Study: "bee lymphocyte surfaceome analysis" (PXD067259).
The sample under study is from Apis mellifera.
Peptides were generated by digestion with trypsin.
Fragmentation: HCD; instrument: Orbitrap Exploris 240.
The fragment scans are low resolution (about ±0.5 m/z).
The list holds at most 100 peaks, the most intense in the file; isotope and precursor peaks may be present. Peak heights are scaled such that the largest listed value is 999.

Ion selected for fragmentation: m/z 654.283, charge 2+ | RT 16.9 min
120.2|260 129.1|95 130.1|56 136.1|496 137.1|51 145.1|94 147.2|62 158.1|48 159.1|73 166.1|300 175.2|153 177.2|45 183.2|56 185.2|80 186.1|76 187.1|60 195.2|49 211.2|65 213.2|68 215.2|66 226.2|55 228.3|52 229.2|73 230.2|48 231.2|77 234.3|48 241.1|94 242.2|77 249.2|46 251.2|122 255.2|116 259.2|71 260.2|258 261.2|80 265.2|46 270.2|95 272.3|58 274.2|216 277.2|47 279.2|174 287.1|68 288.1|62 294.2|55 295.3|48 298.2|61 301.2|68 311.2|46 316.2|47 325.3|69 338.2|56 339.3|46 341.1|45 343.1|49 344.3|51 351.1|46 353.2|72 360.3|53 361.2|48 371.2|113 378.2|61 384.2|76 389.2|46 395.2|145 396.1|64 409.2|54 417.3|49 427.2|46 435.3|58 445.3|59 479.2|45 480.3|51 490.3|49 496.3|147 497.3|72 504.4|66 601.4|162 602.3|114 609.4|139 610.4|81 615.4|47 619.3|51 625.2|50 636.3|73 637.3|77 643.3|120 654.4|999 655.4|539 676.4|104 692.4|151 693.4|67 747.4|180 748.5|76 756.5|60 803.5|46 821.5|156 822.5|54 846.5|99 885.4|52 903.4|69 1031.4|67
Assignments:
| m/z | ion |
|---|---|
| 136.1 | imm. Y |
| 260.2 | b3 |
| 175.2 | y1 |
| 496.3 | y4 |
| 395.2 | y3 |
| 609.4 | y5 |
| 145.1 | b2 |
| 756.5 | y6 |
| 338.2 | y2 |
| 158.1 | y1-NH3 |
Rank 1: SGDYEM(+15.99)ITGYR 0.99
Chemical formula: C55H82N14O21S
Intensity explained: 16%
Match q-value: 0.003
From protein: glutamate dehydrogenase [NAD(P)(+)] (409253, A0A7M7ILW7)
Observed mass: 1306.551 Da
Order not fixed by the main ion series: S1-G2, Y4-E5